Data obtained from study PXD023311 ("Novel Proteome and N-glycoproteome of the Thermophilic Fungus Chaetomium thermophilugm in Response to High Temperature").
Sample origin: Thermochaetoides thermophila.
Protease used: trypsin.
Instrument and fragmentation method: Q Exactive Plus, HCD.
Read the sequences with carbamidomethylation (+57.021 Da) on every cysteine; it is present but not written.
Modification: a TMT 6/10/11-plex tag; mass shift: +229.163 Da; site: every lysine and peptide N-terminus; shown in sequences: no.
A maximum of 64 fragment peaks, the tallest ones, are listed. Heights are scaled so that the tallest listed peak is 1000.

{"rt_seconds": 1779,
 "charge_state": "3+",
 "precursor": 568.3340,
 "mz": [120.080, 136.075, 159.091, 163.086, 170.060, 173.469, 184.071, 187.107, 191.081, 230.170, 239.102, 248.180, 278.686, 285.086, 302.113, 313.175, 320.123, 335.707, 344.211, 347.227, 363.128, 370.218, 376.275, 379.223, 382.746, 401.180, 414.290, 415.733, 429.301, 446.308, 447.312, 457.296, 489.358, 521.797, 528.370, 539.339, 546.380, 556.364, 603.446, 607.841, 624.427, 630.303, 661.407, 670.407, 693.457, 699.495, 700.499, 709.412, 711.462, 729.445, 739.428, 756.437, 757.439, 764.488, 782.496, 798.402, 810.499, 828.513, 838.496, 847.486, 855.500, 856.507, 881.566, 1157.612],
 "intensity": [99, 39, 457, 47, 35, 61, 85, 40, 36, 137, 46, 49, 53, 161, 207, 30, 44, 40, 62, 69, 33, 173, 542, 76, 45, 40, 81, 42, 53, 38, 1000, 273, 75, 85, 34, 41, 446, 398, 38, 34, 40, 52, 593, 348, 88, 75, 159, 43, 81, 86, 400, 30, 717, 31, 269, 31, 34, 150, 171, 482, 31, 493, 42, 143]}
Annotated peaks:
y1: 376.28
y2: 447.31
y3: 546.38
y4: 661.41
y5: 847.49
b1: 344.21
b2: 457.30
b3: 556.36
b4: 670.41
b5: 757.44
b6: 856.51
b8: 1157.61
y5-NH3++: 415.73
b3-NH3: 539.34
b5-H2O: 739.43
b6-H2O: 838.50
a2: 429.30
a3: 528.37
a5: 729.45
a6: 828.51
SV internal: 187.11
WD internal: 302.11
VWD internal: 401.18
immonium W: 159.09
cleaved tag: 230.17
ID: NLVNSVWDVAK - near certain
Molecular formula: C72[13C]8H129N17[15N]2O21 | Theoretical neutral mass: 1701.9820 Da | Precursor mass error: -1.0 ppm | Matched intensity: 74% | Cleavages seen: 10 of 10 | Organism: Chaetomium thermophilum | Stretches of unproven order: none